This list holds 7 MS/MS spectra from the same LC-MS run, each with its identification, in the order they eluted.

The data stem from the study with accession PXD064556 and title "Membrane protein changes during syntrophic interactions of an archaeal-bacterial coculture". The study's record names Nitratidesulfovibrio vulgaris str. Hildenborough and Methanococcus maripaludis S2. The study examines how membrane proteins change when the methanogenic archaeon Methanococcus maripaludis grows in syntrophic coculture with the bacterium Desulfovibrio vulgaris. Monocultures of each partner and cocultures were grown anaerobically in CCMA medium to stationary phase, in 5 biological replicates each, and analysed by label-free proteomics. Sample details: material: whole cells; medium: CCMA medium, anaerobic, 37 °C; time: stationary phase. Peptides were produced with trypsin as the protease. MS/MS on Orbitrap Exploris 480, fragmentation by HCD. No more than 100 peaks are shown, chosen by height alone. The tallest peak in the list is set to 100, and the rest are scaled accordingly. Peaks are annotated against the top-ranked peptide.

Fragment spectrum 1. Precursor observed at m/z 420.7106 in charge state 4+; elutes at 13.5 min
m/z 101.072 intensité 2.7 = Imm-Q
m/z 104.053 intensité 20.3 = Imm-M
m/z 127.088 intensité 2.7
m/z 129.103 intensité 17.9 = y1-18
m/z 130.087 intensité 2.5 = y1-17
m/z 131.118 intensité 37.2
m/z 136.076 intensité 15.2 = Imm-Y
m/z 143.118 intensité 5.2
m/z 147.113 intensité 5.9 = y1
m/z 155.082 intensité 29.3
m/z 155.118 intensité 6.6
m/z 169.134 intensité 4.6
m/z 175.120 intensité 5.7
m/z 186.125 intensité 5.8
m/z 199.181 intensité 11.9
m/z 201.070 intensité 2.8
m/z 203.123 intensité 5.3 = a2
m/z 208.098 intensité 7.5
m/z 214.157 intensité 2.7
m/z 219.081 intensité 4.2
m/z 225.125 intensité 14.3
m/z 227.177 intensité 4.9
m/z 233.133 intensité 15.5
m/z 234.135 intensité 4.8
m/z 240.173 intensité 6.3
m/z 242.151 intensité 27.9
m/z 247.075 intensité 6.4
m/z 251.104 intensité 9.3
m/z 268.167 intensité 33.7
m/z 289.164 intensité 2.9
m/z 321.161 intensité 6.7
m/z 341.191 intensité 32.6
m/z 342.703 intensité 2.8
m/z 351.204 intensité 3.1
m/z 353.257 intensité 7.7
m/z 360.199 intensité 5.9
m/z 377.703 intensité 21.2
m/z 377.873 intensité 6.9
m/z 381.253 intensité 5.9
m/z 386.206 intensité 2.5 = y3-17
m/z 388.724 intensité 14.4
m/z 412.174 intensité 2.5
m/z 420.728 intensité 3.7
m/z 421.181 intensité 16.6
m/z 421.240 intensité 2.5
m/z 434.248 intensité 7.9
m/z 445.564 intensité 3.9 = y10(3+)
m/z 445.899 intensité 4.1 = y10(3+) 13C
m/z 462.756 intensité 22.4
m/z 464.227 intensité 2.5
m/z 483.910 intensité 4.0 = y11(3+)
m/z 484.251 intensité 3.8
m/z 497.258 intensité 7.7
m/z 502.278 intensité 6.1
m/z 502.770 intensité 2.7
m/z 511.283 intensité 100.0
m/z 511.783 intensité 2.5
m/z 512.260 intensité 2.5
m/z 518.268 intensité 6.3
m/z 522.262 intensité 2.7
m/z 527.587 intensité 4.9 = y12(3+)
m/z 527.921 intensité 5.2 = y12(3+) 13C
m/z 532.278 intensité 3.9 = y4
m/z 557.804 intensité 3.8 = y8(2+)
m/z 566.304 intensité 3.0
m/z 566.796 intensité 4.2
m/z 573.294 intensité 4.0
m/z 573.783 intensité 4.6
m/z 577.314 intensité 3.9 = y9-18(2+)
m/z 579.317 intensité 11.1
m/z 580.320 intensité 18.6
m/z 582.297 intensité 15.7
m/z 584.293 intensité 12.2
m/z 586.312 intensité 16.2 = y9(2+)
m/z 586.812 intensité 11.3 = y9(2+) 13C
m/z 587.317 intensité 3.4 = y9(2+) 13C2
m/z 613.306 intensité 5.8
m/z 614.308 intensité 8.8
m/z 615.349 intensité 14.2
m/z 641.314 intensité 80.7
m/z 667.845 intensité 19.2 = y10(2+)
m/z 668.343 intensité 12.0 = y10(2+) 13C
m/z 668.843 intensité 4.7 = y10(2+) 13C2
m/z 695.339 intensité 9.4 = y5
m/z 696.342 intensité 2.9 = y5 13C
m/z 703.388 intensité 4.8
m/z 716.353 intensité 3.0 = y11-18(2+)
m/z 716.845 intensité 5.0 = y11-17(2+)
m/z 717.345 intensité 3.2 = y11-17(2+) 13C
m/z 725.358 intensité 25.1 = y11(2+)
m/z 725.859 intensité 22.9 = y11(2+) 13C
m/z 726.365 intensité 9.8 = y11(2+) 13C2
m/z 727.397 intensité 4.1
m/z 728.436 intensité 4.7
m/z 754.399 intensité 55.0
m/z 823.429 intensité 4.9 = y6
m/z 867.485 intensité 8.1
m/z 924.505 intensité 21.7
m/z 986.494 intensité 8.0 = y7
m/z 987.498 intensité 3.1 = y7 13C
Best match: VMDYGKYKYEQQK
Est. probability: 99%
Close rivals: none found
Elemental formula: C76H114N18O23S
Likely also present: LQPGIIGSHANR, charge 3, m/z 421.57; its peaks: 175.120 [y1], 242.151 [b2], 289.164 [y2], 360.199 [y3], 497.258 [y4], 584.293 [y5], 641.314 [y6], 754.399 [y7], 867.485 [y8], 924.505 [y9]

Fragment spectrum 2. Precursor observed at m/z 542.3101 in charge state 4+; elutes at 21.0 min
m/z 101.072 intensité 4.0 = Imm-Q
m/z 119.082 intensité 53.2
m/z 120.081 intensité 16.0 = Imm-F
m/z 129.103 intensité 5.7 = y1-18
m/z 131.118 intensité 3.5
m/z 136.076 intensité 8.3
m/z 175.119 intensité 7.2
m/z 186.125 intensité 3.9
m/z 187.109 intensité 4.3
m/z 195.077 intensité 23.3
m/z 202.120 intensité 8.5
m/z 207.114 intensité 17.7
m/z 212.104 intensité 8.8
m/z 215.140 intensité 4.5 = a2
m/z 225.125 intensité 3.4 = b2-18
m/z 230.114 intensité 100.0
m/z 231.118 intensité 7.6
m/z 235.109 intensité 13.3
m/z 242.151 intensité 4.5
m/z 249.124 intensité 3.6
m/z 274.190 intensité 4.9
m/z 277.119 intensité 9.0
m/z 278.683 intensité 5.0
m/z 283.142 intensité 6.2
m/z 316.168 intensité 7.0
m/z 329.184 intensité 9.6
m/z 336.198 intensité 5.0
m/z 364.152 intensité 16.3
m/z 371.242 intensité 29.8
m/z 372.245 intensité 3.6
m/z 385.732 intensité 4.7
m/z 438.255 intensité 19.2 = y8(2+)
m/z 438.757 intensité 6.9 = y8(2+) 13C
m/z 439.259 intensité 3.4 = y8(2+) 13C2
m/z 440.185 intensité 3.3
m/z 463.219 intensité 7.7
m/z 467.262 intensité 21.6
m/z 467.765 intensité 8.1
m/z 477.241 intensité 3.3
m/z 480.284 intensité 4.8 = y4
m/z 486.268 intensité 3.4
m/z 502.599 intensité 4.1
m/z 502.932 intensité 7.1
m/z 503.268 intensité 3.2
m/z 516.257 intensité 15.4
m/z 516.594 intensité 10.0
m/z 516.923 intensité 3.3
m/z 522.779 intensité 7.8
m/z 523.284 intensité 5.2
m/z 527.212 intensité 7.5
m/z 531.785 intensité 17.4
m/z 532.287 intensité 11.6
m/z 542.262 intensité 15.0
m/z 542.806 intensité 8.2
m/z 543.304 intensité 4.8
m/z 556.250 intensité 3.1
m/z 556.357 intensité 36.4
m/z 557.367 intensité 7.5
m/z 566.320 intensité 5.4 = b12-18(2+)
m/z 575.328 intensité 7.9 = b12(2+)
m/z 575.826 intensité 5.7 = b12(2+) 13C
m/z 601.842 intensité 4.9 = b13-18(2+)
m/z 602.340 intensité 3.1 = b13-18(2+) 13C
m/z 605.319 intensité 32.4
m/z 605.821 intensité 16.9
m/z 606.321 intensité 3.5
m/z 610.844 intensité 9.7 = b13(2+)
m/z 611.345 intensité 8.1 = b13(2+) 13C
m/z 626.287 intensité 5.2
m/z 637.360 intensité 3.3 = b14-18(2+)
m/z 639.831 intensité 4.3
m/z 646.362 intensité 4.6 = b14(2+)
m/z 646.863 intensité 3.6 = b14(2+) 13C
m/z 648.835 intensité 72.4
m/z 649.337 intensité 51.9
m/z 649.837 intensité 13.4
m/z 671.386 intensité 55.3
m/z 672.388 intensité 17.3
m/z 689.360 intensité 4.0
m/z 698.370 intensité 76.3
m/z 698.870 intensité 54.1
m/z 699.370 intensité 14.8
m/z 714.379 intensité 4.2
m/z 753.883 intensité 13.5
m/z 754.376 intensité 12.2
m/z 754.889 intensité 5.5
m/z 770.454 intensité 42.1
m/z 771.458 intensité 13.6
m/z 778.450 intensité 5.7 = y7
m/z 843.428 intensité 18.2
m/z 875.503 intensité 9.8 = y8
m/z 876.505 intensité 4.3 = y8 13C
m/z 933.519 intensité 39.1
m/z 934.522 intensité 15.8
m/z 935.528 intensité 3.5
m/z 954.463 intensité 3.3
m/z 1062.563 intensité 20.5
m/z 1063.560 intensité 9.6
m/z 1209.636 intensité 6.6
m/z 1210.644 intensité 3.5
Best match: ELGKRPAVSGPGAAPGQIFVSK
Est. probability: 90%
Close rivals: none found
Elemental formula: C97H160N28O28
Likely also present: TQVSFEYVDGKPVR, charge 3, m/z 542.29; its peaks: 175.119 [y1], 230.114 [b2], 274.190 [y2], 329.184 [b3], 371.242 [y3], 556.357 [y5], 671.386 [y6], 770.454 [y7], 933.519 [y8], 954.463 [b8], 1062.563 [y9], 1209.636 [y10]

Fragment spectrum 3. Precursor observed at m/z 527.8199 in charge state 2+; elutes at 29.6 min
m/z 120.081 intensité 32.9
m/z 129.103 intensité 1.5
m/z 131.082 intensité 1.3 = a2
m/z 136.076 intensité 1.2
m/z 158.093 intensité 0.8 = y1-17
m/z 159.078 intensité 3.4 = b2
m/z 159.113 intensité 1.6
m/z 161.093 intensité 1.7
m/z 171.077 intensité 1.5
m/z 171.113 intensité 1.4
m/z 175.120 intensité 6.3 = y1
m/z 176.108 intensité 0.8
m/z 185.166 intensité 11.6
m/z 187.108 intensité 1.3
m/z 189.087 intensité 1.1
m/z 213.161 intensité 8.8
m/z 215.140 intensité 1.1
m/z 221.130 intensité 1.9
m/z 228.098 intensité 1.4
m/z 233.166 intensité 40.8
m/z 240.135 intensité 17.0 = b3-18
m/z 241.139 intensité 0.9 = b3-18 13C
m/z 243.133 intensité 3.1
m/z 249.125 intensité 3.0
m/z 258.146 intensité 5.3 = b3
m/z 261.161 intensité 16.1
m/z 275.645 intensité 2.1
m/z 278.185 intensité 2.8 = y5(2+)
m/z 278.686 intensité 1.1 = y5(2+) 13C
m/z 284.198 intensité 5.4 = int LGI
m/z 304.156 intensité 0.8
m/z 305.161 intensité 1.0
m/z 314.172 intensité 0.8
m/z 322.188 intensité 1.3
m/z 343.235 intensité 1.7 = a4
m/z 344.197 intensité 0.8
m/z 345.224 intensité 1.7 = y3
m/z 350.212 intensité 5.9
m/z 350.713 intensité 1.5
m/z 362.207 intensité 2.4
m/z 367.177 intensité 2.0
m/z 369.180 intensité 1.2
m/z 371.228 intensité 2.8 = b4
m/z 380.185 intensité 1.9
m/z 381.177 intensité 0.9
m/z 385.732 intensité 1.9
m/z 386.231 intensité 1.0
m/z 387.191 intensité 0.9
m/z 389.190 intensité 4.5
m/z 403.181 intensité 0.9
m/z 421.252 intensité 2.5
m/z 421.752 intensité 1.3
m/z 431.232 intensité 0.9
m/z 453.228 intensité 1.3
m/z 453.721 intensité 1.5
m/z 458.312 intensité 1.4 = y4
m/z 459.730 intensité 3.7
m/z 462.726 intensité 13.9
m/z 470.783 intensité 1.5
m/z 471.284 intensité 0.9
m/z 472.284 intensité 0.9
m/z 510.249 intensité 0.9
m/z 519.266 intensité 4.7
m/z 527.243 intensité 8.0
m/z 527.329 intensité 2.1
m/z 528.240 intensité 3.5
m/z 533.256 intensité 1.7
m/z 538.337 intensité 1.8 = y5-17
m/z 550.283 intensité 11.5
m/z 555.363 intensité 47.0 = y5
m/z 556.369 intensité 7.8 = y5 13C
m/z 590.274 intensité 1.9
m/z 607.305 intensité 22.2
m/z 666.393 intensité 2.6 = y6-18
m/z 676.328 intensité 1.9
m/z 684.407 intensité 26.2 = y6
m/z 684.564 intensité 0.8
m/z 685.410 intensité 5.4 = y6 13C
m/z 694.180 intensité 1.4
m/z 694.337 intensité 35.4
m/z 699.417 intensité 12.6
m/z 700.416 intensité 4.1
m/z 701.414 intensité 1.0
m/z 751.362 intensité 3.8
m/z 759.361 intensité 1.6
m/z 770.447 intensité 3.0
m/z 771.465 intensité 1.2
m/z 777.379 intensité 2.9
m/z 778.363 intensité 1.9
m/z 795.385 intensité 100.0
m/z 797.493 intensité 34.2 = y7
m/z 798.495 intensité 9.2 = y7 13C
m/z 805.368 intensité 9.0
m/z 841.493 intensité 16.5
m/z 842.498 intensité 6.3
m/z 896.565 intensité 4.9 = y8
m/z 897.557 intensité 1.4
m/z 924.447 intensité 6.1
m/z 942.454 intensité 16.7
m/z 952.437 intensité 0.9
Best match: ASVLEPLGIR
Est. probability: 99%
Close rivals: none found
Elemental formula: C47H83N13O14
Likely also present: LFTSGPMFR, charge 2, m/z 528.28; its peaks: 261.161 [b2], 322.188 [y2], 362.207 [b3], 453.228 [y3], 550.283 [y4], 607.305 [y5], 694.337 [y6], 795.385 [y7], 942.454 [y8]

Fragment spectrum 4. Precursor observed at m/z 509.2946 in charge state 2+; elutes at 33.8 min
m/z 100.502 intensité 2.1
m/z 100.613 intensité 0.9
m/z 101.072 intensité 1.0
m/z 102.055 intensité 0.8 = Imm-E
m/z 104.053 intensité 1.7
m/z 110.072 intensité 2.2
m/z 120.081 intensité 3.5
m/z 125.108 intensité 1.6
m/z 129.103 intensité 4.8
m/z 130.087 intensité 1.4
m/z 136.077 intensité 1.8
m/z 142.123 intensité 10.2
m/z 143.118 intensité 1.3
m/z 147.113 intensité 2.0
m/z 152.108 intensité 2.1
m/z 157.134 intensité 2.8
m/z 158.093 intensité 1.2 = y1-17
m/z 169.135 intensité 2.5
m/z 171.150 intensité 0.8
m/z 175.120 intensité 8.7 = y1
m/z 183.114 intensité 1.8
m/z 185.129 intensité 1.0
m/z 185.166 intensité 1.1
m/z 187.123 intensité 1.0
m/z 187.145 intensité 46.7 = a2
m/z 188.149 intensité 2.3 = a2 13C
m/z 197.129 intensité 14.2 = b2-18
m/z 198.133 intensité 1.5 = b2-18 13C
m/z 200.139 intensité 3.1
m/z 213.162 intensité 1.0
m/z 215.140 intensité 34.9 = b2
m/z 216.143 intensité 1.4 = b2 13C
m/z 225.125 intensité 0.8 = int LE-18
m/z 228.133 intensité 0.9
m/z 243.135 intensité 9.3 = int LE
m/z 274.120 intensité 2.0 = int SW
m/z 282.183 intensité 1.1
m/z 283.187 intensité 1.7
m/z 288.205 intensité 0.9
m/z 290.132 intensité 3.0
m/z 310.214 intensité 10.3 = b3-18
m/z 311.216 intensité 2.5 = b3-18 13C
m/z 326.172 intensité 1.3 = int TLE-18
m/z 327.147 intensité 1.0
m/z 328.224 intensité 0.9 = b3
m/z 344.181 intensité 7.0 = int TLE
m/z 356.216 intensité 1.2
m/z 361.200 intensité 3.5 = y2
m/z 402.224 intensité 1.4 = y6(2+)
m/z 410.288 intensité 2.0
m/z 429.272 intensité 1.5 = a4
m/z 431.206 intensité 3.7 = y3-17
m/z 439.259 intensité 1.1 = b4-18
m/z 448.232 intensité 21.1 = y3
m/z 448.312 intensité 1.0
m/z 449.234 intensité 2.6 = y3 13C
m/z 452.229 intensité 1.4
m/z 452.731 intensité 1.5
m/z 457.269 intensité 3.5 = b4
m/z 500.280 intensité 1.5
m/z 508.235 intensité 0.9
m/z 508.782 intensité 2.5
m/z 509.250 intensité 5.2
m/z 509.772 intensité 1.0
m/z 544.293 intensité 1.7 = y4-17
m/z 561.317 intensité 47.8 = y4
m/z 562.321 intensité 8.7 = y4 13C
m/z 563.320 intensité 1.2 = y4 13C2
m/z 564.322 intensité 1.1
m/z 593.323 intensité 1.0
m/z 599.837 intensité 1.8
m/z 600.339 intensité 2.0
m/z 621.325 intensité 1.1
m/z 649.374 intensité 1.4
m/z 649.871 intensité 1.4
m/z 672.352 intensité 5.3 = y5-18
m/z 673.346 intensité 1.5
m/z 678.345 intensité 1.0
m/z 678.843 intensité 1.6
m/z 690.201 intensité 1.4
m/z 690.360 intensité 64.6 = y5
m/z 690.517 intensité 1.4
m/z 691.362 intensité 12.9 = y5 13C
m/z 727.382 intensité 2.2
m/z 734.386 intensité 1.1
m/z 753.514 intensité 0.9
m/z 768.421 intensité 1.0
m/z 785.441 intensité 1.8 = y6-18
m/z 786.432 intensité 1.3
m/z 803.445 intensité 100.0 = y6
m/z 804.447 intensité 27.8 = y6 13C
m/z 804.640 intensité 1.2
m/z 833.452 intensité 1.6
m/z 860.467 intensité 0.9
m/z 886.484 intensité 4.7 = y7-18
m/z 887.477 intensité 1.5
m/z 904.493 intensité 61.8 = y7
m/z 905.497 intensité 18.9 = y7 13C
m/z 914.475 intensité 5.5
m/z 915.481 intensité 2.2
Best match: ITLEISWR
Est. probability: 99%
Close rivals: none found
Elemental formula: C47H76N12O13

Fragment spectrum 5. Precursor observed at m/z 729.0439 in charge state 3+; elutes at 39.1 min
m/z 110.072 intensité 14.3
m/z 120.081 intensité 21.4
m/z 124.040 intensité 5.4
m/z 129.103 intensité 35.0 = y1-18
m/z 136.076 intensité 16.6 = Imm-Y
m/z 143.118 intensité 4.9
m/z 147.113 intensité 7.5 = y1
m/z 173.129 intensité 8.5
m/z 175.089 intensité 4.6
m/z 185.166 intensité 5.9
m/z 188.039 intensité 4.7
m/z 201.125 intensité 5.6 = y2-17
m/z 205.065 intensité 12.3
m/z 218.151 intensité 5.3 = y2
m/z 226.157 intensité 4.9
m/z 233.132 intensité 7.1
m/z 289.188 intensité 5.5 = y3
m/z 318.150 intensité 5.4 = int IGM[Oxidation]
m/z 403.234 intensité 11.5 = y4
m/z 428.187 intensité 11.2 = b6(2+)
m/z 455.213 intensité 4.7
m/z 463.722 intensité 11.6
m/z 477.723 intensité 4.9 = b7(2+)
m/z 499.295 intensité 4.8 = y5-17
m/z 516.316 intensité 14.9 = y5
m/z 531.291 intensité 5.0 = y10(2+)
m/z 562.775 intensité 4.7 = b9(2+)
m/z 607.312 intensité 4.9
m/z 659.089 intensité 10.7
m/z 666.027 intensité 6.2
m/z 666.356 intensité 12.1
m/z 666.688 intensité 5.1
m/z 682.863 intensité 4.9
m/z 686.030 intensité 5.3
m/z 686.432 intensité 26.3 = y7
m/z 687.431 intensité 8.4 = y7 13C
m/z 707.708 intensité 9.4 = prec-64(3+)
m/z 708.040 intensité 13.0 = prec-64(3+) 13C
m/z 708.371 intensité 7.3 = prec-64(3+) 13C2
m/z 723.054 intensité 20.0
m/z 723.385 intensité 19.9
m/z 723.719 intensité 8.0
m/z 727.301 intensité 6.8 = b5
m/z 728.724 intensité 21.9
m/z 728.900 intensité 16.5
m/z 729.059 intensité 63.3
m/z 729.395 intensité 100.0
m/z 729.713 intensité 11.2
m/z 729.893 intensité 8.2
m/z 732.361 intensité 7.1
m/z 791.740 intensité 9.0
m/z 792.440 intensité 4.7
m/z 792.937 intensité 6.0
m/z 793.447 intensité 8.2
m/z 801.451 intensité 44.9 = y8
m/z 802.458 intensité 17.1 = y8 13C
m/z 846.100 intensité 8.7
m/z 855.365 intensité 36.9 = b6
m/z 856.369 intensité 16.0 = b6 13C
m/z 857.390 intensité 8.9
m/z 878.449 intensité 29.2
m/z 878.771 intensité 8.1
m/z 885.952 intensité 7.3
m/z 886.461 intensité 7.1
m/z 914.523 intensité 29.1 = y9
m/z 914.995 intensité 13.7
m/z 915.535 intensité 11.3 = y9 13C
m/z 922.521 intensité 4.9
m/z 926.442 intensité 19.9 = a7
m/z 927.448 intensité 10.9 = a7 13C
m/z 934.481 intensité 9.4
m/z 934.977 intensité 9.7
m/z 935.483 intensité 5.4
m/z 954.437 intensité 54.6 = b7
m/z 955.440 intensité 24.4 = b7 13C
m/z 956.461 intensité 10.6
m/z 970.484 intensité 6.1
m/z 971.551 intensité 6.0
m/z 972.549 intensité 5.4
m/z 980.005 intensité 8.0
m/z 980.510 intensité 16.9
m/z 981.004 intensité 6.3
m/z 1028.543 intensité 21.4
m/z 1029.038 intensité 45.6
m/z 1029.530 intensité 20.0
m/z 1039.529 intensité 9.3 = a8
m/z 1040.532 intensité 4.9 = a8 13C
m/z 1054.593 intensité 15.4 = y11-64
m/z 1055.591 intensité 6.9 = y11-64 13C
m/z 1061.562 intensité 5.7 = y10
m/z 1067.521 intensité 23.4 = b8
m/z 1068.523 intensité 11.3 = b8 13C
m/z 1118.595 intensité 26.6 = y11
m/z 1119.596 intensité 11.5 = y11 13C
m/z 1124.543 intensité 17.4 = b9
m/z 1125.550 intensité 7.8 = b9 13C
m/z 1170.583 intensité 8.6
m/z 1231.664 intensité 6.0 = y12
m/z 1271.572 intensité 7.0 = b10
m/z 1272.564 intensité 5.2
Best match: YYRDEQVIGM[Oxidation]IDGILNAAK
Est. probability: 99%
Close rivals: none found
Elemental formula: C96H153N25O31S

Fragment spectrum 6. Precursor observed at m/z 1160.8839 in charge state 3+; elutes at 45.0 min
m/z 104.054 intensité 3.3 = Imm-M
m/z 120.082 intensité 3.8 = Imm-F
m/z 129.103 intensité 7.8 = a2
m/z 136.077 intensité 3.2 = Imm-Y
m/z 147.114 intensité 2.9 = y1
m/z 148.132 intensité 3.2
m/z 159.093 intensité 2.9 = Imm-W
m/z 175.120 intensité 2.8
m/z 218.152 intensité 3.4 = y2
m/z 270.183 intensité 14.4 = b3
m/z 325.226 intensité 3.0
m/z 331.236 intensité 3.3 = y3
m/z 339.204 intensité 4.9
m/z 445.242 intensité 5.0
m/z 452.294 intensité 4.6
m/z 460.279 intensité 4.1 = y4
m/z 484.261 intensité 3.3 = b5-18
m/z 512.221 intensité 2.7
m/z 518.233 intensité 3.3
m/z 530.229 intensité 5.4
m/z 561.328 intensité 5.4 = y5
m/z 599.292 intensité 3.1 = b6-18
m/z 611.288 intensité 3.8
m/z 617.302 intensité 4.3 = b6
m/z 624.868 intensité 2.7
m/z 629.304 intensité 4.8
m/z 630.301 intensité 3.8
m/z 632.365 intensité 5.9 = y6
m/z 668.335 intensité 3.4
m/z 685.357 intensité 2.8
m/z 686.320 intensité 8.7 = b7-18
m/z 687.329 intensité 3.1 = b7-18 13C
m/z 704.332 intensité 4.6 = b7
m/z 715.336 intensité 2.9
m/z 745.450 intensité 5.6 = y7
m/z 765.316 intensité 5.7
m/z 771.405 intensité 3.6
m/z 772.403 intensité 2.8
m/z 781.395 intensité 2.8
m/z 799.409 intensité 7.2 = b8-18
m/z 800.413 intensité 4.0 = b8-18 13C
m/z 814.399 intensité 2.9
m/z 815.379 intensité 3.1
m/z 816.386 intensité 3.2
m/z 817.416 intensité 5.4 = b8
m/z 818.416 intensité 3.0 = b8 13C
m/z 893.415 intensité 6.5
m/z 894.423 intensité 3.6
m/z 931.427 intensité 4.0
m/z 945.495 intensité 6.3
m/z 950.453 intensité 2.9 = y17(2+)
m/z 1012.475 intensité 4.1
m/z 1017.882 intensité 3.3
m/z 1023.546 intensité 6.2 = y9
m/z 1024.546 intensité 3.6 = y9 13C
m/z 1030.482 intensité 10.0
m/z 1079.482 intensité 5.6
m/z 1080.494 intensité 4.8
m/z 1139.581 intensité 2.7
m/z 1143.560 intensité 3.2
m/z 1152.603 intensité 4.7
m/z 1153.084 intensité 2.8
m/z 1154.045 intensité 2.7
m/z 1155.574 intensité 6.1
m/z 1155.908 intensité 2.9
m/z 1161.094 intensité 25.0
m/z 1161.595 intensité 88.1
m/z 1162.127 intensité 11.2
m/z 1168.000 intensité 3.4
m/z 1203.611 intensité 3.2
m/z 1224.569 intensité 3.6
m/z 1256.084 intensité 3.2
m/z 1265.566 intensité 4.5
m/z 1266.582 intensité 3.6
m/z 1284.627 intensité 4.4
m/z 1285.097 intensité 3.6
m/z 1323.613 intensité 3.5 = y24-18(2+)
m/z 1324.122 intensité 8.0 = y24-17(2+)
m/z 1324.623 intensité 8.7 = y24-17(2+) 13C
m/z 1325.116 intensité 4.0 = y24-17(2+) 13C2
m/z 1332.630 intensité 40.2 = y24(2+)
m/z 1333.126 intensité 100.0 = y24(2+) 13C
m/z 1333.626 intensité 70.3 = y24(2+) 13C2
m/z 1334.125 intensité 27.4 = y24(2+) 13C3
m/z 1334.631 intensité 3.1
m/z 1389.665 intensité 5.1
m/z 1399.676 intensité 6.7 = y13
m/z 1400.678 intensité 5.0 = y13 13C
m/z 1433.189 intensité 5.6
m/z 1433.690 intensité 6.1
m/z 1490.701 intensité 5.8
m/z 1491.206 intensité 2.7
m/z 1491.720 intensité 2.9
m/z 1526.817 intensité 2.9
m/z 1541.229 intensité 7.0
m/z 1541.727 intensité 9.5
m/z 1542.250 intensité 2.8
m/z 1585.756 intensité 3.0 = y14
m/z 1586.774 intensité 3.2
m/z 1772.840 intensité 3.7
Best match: VGLMTDSIPGGFYNEKGEWGGFDYDIATEIAK
Est. probability: 99%
Close rivals: none found
Elemental formula: C158H230N36O51S

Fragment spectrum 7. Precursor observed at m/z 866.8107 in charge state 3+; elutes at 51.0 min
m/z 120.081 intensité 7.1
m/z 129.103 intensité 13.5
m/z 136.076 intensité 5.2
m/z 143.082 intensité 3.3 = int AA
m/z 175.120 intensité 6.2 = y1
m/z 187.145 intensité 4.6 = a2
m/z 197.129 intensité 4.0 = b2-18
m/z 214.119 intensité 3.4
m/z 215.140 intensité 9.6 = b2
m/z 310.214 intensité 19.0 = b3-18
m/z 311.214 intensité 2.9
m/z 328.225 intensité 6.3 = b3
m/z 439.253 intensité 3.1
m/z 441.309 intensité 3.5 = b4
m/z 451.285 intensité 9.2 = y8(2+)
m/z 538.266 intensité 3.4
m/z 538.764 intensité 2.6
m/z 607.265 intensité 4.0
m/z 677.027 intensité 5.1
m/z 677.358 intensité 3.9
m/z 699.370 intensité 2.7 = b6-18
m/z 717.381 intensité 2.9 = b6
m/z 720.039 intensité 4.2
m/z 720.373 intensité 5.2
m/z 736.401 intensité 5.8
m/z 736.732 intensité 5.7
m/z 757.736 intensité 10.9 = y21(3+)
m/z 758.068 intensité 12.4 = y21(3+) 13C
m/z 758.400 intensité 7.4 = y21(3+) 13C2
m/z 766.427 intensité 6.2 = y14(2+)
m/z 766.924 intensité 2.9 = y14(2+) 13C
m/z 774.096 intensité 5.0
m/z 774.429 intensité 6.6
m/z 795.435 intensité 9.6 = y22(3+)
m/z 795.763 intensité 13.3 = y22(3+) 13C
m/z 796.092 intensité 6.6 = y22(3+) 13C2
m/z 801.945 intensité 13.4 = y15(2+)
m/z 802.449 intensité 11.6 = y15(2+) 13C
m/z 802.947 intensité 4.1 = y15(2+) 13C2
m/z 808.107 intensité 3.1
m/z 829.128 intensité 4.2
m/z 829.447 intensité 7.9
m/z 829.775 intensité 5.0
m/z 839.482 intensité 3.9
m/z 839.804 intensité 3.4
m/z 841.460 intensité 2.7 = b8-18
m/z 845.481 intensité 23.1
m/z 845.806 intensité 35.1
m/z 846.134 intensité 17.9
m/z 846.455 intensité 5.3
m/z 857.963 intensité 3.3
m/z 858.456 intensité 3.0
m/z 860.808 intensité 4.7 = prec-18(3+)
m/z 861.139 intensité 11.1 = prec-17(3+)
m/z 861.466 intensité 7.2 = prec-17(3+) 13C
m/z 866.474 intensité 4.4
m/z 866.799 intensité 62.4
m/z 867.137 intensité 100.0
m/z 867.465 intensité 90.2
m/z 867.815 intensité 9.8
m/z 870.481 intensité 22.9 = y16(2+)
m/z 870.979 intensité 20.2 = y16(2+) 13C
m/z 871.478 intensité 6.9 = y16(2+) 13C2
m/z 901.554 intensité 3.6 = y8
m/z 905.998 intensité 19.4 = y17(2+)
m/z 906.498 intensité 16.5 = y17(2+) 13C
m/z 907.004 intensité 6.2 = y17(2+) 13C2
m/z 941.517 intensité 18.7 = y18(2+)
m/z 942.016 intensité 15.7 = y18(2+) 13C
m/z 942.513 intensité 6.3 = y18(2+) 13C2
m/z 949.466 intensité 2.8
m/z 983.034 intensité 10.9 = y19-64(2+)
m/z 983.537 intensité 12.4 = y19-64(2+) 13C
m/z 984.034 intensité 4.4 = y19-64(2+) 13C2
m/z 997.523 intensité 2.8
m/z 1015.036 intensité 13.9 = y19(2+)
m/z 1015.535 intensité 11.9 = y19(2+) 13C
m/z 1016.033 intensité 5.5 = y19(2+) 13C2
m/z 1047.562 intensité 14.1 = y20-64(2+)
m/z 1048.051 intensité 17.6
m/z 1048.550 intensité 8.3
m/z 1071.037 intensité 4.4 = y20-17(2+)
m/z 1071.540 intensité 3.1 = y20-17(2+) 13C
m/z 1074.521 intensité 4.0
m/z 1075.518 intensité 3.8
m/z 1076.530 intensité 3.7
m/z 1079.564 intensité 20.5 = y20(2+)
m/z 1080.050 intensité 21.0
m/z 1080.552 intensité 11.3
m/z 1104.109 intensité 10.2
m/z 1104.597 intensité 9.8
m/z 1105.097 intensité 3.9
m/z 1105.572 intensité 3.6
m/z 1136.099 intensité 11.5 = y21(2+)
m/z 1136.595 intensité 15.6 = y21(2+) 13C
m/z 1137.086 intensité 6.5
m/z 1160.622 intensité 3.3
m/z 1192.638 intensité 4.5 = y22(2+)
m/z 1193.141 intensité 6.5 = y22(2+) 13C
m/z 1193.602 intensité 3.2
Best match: LTILEM[Oxidation]AAHATTAIEDATTALIRR
Est. probability: 99%
Close rivals: none found
Elemental formula: C111H192N32O37S